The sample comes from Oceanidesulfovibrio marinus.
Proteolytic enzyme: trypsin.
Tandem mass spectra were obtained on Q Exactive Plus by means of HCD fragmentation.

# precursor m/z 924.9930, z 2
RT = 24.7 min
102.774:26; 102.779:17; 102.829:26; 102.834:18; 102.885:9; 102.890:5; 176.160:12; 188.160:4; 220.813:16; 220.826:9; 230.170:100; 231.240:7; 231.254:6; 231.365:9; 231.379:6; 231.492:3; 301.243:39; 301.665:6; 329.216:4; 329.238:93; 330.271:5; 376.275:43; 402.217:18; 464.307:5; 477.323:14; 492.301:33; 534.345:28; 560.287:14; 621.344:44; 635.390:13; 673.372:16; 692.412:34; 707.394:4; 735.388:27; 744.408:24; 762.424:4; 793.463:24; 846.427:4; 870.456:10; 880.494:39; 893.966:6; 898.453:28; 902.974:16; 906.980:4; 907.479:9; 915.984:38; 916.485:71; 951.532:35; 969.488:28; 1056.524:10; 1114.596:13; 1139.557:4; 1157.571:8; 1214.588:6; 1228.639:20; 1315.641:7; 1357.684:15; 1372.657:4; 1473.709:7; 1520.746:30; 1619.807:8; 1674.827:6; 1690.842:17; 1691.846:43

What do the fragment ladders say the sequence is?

Since the precursor at m/z 924.9930 has charge 2+, its neutral mass is 1847.971 Da.

y series read C-terminus first; origin at water plus a proton (19.018):
y1 376.275: +357.257 = K(+229.16)
y2 477.323: +101.048 = T
y3 534.345: +57.022 = G
y4 635.390: +101.045 = T
y5 692.412: +57.022 = G
y6 793.463: +101.051 = T
y7 880.494: +87.031 = S
y8 951.532: +71.038 = A
y9 1114.596: +163.064 = Y
y10 1228.639: +114.043 = N
y11 1357.684: +129.045 = E
y12 1520.746: +163.062 = Y
Mass difference, last y ion to MH+: 328.23 = V with the terminal +229.16

For the b series, read from the N-terminus and start from a proton (1.007):
b1 329.238: +328.231 = V with the terminal +229.16
b2 492.301: +163.063 = Y
b3 621.344: +129.043 = E
b4 735.388: +114.044 = N
b5 898.453: +163.065 = Y
b6 969.488: +71.035 = A
b7 1056.524: +87.036 = S
b8 1157.571: +101.047 = T
b9 1214.588: +57.017 = G
b10 1315.641: +101.053 = T
b11 1372.657: +57.016 = G
b12 1473.709: +101.052 = T
Last b -> MH+ - H2O (whole peptide): 357.26 = K(+229.16)

Answer: the peptide is [+229.1629]-VYENYASTGTGTK[+229.1629], with calculated mass 1847.967 Da.

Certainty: 99%
Interpreted peaks: 230.170 = tag ion | 301.243 = a1 | 329.238 = b1 | 376.275 = y1 | 464.307 = a2 | 477.323 = y2 | 492.301 = b2 | 534.345 = y3 | 621.344 = b3 | 635.390 = y4 | 692.412 = y5 | 707.394 = a4 | 735.388 = b4 | 793.463 = y6 | 870.456 = a5 | 880.494 = y7 | 898.453 = b5 | 915.984 = parent-H2O^2 | 916.485 = parent-NH3^2 | 951.532 = y8 | 969.488 = b6 | 1056.524 = b7 | 1114.596 = y9 | 1139.557 = b8-H2O | 1157.571 = b8 | 1214.588 = b9 | 1228.639 = y10 | 1315.641 = b10 | 1357.684 = y11 | 1372.657 = b11 | 1473.709 = b12 | 1520.746 = y12